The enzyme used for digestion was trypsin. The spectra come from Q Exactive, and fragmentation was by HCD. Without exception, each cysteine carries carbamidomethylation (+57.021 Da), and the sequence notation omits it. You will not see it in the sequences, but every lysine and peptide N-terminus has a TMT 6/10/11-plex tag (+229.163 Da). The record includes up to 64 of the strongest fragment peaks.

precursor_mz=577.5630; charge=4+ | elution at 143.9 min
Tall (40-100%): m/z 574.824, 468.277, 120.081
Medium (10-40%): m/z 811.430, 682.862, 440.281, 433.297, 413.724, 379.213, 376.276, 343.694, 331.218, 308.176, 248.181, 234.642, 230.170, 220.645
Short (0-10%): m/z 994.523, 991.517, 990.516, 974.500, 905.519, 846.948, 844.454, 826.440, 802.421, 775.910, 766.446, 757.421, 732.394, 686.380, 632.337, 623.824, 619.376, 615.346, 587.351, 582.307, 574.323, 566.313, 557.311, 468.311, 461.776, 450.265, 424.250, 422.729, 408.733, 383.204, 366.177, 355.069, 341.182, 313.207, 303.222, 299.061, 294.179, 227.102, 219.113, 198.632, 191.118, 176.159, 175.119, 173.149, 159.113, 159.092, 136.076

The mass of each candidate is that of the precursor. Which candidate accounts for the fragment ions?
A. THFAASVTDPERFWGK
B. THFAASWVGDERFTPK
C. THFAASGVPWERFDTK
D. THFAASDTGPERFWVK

THFAASVTDPERFWGK, option A. b and y ions with a match: 23 for A, 16 for B, 16 for C and 17 for D.

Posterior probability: 0.99
Assignments:
  376.276 y1
  433.297 y2
  619.376 y3
  766.446 y4
  461.776 y5++
  574.824 y7++
  632.337 y8++
  682.862 y9++
  732.394 y10++
  775.910 y11++
  811.430 y12++
  846.948 y13++
  331.218 b1
  468.277 b2
  234.642 b2++
  615.346 b3
  308.176 b3++
  686.380 b4
  343.694 b4++
  757.421 b5
  379.213 b5++
  844.454 b6
  422.729 b6++
  905.519 y5-NH3
  566.313 y7-NH3++
  623.824 y8-NH3++
  802.421 y12-H2O++
  450.265 b2-H2O
  826.440 b6-H2O
  413.724 b6-H2O++
  303.222 a1
  440.281 a2
  587.351 a3
  191.118 internal-FA-CO
  219.113 internal-FA
  227.102 internal-PE
  383.204 internal-PER
  120.081 imm. F
  159.092 imm. W
  230.170 cleaved tag